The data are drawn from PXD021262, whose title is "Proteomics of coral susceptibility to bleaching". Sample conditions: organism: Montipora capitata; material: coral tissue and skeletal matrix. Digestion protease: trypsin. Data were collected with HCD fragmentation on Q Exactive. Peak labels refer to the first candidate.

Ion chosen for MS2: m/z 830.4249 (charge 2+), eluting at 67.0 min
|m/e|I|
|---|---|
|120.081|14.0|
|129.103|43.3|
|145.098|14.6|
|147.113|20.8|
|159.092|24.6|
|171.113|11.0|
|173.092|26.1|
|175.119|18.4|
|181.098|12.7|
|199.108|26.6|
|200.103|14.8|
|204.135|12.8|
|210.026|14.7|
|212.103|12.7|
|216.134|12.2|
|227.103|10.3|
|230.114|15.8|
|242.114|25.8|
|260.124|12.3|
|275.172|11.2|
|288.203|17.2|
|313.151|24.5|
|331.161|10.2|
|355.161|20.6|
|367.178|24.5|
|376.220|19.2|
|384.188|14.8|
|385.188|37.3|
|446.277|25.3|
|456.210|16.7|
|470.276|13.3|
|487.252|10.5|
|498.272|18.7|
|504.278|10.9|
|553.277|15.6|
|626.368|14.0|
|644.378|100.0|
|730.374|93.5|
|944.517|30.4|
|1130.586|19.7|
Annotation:
y(1): 147.113
y(2): 204.135
y(3): 275.172
y(4): 376.220
y(5): 504.278
y(7): 730.374
y(10): 1130.586
b(2): 173.092
b(3): 260.124
b(4): 331.161
y(1)-H2O: 129.103
y(5)-NH3: 487.252
b(3)-H2O: 242.114
b(4)-H2O: 313.151
b(5)-H2O: 384.188
a(2): 145.098
internal TP-CO: 171.113
internal TP-H2O: 181.098
internal TP: 199.108
internal AQ: 200.103
internal QT-H2O: 212.103
internal PE: 227.103
internal QT: 230.114
internal PEQ: 355.161
internal TPEQ: 456.210
internal WLTP: 498.272
imm(W): 159.092
Leading candidate: TASAAQWLTPEQTAGK, probability 0.99
Modifications: none
Chemical formula: C72H114N20O25
Precursor error: +5.3 ppm
Explained intensity: 62%
Cleavages seen: 10 of 15
Precursor neutral mass: 1658.835 Da
Order not shown by the fragments: T1-A2, A5-Q6, W7-T9, P10-E11